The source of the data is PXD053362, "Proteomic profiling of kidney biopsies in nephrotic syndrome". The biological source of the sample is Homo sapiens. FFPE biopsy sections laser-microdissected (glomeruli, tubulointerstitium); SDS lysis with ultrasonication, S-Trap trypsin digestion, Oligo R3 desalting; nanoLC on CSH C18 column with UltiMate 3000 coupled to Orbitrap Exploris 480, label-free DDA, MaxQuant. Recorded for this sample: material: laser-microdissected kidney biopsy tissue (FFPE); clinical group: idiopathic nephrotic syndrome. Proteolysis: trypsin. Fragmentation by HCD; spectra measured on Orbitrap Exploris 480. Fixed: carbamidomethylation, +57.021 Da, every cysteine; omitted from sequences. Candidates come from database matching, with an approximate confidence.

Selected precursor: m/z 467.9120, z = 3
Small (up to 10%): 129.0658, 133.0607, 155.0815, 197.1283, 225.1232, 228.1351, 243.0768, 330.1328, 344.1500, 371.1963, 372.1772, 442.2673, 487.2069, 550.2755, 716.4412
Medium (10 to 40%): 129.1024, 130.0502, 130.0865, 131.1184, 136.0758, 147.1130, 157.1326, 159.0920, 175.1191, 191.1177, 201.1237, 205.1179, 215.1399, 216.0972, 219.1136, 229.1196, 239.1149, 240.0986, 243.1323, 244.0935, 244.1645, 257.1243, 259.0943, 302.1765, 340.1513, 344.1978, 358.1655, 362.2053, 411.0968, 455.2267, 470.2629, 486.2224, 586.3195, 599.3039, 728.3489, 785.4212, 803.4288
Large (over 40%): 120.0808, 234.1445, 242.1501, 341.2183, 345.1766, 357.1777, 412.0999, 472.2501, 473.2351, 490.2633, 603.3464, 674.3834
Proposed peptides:
* LQDLEEALQQSK	confident, 99%
Modified residues: none
Monoisotopic mass: 1400.7147 Da
Precursor error: -0.4 ppm
Matched intensity: 66%
Backbone bonds with an ion: 10 of 11
Source protein: Keratin, type II cytoskeletal 1b (KRT77, Q7Z794)
Position in protein: 428-439
Protein's organism: Homo sapiens
Residues the ladder does not order: L1-Q2
Assigned peaks:
- 129.1024: y1-H2O
- 130.0865: y1-NH3
- 147.1130: y1
- 201.1237: internal DL-CO
- 215.1399: internal LE-CO
- 216.0972: internal QS
- 225.1232: b2-NH3
- 229.1196: internal DL
- 234.1445: y2
- 242.1501: b2
- 243.1323: internal LE
- 244.0935: internal QD
- 257.1243: internal QQ
- 259.0943: internal EE
- 302.1765: y5++
- 330.1328: internal EEA
- 340.1513: b3-NH3
- 345.1766: y3-NH3
- 357.1777: b3
- 362.2053: y3
- 372.1772: internal LEE
- 442.2673: a4
- 470.2629: b4
- 472.2501: y4-H2O
- 473.2351: y4-NH3
- 486.2224: internal QDLE
- 487.2069: internal DLEE
- 490.2633: y4
- 586.3195: y5-NH3
- 599.3039: b5
- 603.3464: y5
- 674.3834: y6
- 728.3489: b6
- 785.4212: y7-H2O
- 803.4288: y7